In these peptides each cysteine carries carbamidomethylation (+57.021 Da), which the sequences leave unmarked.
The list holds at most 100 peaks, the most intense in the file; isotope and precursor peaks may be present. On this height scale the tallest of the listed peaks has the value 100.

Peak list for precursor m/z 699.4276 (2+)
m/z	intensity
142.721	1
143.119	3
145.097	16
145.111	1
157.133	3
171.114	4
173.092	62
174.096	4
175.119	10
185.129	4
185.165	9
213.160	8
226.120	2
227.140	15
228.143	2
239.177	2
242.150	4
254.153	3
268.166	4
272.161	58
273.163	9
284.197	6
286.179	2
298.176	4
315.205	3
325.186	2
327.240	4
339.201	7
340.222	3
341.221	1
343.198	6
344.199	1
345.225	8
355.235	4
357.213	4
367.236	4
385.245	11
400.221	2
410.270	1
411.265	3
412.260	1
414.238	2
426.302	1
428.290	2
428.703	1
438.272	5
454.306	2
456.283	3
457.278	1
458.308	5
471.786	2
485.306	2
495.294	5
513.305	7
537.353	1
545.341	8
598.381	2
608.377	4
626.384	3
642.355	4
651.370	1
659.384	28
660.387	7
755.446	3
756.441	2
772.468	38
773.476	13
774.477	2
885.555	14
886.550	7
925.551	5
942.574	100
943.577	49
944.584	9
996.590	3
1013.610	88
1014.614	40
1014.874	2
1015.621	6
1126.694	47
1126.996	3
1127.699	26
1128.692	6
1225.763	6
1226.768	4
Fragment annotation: 143.119 is internal-AV-CO | 145.097 is a2 | 157.133 is internal-LA-CO | 171.114 is internal-AV | 173.092 is b2 | 174.096 is b2 M+1 | 175.119 is y1 | 185.129 is internal-LA | 185.165 is internal-VL-CO | 213.160 is internal-VL | 242.150 is internal-LAG | 254.153 is b3-H2O | 272.161 is b3 | 273.163 is b3 M+1 | 284.197 is internal-AVL | 341.221 is internal-LLN | 345.225 is y3 | 355.235 is internal-AVLA | 367.236 is b4-H2O | 385.245 is b4 | 428.290 is a5 | 438.272 is b5-H2O | 456.283 is b5 | 458.308 is y4 | 471.786 is y9++ | 485.306 is a6 | 495.294 is b6-H2O | 513.305 is b6 | 545.341 is y5 | 608.377 is b7-H2O | 626.384 is b7 | 642.355 is y6-NH3 | 659.384 is y6 | 660.387 is y6 M+1 | 755.446 is y7-NH3 | 772.468 is y7 | 773.476 is y7 M+1 | 774.477 is y7 M+2 | 885.555 is y8 | 925.551 is y9-NH3 | 942.574 is y9 | 943.577 is y9 M+1 | 944.584 is y9 M+2 | 996.590 is y10-NH3 | 1013.610 is y10 | 1014.614 is y10 M+1 | 1015.621 is y10 M+2 | 1126.694 is y11 | 1127.699 is y11 M+1 | 1225.763 is y12 | 1226.768 is y12 M+1
Interpretation: TAVLAGLLNSLGLR (prob. 0.99)
PTMs: none; Chemical formula: C62H112N18O18; Calculated monoisotopic mass: 1396.8402 Da; Error: +0.3 ppm; Backbone bonds with an ion: 11 of 13; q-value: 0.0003; From protein: Angiotensinogen (agt, A0A8C4E112); Protein positions: 85-98; Protein's organism: Dicentrarchus labrax; Order not shown by the fragments: T1-A2, G12-L13

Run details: Taxonomy: Dicentrarchus labrax. Sample details: material: blood serum. Proteolysis was carried out with trypsin. MS/MS acquired on Orbitrap Exploris 480.